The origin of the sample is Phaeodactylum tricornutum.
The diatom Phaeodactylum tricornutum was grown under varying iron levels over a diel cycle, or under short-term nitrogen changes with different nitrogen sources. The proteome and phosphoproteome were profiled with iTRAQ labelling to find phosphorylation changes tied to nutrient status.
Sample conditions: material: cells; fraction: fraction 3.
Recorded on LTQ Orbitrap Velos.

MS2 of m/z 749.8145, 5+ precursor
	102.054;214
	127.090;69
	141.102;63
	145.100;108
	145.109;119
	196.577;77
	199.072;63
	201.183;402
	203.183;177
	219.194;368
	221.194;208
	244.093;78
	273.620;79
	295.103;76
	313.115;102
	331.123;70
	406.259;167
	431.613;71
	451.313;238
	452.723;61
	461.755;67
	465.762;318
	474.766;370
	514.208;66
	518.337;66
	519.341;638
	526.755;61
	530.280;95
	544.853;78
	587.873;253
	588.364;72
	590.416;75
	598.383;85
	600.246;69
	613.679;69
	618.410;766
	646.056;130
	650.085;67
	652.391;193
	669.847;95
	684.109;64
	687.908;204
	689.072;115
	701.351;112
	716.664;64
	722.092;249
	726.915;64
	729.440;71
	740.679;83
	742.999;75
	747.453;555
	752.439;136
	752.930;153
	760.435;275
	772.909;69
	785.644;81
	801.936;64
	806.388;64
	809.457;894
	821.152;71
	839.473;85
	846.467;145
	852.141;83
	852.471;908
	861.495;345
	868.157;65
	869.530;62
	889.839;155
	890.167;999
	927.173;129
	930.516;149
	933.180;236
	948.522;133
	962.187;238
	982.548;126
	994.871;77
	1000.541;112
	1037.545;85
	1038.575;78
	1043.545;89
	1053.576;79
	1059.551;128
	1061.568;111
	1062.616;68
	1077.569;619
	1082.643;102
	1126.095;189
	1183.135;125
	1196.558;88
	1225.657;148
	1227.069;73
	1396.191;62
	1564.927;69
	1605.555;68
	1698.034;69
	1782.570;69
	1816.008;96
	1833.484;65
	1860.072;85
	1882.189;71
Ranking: {"[+304.2054]-TLVENSEIEFDVEK[+304.2054]EAESGK[+304.2054]FK[+304.2054]": "almost certain"}
Modified residues: an iTRAQ 8-plex tag on the N-terminus, an iTRAQ 8-plex tag on K14, an iTRAQ 8-plex tag on K20 and an iTRAQ 8-plex tag on K22
Calculated monoisotopic mass: 3744.0544 Da
Explained intensity: 56%
Assigned peaks: 102.054 is immonium E | 244.093 is internal EN | 313.115 is internal ENS-H2O | 331.123 is internal ENS | 406.259 is b(1) | 451.313 is y(1) | 519.341 is b(2) | 587.873 is y(5)^2 | 590.416 is a(3) | 598.383 is y(2) | 618.410 is b(3) | 646.056 is y(9)^3 | 652.391 is y(6)^2 | 687.908 is y(7)^2 | 689.072 is y(10)^3 | 722.092 is y(11)^3 | 729.440 is b(4)-H2O | 747.453 is b(4) | 760.435 is y(12)^3 | 809.457 is y(13)^3 | 852.471 is y(14)^3 | 861.495 is b(5) | 890.167 is y(15)^3 | 930.516 is b(6)-H2O | 933.180 is y(16)^3 | 948.522 is b(6) | 962.187 is y(17)^3 | 1059.551 is b(7)-H2O | 1077.569 is b(7) | 1082.643 is y(11)^2